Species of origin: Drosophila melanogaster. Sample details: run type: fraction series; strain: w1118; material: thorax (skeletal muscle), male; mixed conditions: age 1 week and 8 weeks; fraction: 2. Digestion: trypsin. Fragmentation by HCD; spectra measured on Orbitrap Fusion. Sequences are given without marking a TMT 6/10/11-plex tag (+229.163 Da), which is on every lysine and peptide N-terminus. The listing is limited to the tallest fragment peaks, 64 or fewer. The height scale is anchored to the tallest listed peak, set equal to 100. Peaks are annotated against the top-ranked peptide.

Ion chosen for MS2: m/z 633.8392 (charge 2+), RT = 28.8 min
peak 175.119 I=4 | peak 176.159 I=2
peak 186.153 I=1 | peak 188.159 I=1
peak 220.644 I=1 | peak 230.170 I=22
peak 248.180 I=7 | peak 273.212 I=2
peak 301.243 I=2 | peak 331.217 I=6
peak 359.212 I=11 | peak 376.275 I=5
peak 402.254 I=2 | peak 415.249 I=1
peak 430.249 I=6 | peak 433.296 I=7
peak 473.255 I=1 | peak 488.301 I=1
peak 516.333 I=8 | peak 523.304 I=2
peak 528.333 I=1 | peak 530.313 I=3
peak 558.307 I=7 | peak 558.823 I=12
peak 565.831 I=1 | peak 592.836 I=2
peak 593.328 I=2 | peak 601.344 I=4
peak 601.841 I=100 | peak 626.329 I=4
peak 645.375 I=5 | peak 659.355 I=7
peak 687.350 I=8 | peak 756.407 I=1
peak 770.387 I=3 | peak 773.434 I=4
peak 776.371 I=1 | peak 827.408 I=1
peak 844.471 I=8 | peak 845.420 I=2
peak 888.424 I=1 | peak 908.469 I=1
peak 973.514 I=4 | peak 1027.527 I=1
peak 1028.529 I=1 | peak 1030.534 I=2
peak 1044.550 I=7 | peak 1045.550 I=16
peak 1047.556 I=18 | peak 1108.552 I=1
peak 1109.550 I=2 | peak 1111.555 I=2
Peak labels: 376.275: y1; 433.296: y2; 908.469: y6; 359.212: b1; 430.249: b2; 558.307: b3; 687.350: b4; 516.333: y3-64; 645.375: y4-64; 773.434: y5-64; 844.471: y6-64; 770.387: b5-64; 827.408: b6-64; 331.217: a1; 402.254: a2; 530.313: a3; 659.355: a4; 601.841: precursor-64(2+); 230.170: cleaved tag
Top hit: EAQEM(ox)GK - secure, 99%
Modifications: oxidation on M5 | Molecular formula: C47[13C]8H93N11[15N]2O18S | Error: -4.2 ppm | Intensity explained: 65% | Cleavages seen: 6 of 6 | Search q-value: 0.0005 | Neutral mass: 1265.664 Da | Order not shown by the fragments: none